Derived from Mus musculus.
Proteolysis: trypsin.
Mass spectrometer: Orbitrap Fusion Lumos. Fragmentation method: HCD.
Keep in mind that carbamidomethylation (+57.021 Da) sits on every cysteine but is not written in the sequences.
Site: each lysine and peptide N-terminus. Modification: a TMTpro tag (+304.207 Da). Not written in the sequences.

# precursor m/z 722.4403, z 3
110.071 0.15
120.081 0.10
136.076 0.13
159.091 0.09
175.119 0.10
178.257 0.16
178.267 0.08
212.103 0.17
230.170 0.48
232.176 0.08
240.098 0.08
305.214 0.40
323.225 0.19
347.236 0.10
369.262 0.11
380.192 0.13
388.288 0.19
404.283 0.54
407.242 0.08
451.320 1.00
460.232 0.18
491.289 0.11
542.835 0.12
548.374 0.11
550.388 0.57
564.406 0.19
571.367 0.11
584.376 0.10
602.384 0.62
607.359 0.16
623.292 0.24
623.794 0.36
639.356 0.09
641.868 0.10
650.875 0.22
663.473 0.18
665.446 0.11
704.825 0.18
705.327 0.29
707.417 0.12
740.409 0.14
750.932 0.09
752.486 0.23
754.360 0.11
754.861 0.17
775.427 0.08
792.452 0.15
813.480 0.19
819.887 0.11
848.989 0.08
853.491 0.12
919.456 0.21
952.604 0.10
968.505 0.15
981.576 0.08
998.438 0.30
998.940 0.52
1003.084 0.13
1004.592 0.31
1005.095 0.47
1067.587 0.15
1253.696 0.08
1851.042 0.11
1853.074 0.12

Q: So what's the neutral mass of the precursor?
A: (m/z − 1.00728) × 3 = 2164.299 Da.

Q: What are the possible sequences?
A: KAFEESLSTLK (99%)

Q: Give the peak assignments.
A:
- 120.081: Imm-F
- 305.214: cleaved tag
- 369.262: b1++
- 451.320: y1+
- 542.835: b4++
- 564.406: y2+
- 607.359: b5++
- 641.868: b6-H2O++
- 650.875: b6++
- 665.446: y3+
- 707.417: b7++
- 750.932: b8++
- 752.486: y4+
- 792.452: b9-H2O++
- 848.989: b10-H2O++
- 952.604: y6+

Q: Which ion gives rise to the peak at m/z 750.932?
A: That peak, m/z 750.932, is b8++: the first 8 residues (KAFEESLS), charge 2+.

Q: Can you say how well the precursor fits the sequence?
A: The expected m/z is 722.4381, making the error +3.0 ppm.